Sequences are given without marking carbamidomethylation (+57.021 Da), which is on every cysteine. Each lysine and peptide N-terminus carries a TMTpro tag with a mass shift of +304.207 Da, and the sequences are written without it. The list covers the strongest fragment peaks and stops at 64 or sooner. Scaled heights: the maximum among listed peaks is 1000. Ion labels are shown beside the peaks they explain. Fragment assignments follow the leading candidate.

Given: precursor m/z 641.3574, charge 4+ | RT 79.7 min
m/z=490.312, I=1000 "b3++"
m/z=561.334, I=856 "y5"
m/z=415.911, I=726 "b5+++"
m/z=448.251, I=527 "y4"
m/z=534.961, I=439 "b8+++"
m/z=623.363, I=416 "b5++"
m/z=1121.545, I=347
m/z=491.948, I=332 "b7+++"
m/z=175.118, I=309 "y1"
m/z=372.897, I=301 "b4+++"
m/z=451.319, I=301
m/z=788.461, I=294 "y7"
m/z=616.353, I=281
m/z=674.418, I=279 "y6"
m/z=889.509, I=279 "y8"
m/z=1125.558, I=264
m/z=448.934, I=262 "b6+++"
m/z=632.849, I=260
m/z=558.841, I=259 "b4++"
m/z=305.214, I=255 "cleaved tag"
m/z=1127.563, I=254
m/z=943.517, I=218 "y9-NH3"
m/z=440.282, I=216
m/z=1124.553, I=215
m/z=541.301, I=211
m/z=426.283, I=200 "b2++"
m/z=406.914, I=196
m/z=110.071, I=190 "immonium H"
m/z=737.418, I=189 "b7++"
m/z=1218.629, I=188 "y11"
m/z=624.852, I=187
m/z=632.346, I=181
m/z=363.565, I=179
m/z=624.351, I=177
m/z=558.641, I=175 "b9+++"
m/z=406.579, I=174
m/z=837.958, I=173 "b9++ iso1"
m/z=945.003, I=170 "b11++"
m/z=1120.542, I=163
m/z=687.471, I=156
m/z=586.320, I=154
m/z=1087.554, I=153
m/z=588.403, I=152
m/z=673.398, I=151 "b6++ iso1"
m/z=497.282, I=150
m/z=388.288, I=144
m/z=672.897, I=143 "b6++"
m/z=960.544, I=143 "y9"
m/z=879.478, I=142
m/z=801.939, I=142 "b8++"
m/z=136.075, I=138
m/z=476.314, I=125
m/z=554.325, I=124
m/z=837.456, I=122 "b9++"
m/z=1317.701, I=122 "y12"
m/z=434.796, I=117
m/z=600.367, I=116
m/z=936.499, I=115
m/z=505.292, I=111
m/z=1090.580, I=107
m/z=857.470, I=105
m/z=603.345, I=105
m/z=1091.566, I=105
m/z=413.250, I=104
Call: NKQHEVEEATNILTATR [99%]
Elemental formula: C97[13C]14H186N28[15N]4O36
Monoisotopic mass: 2561.4059 Da
Precursor mass error: -2.1 ppm
Measured neutral mass: 2561.400 Da
Stretches of unproven order: N1-K2, T14-T16

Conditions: The origin of the sample is Homo sapiens. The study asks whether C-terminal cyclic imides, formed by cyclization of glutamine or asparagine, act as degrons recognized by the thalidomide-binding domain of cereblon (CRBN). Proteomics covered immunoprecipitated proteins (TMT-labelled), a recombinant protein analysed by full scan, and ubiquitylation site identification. Protease used: trypsin. Precursors were fragmented using HCD.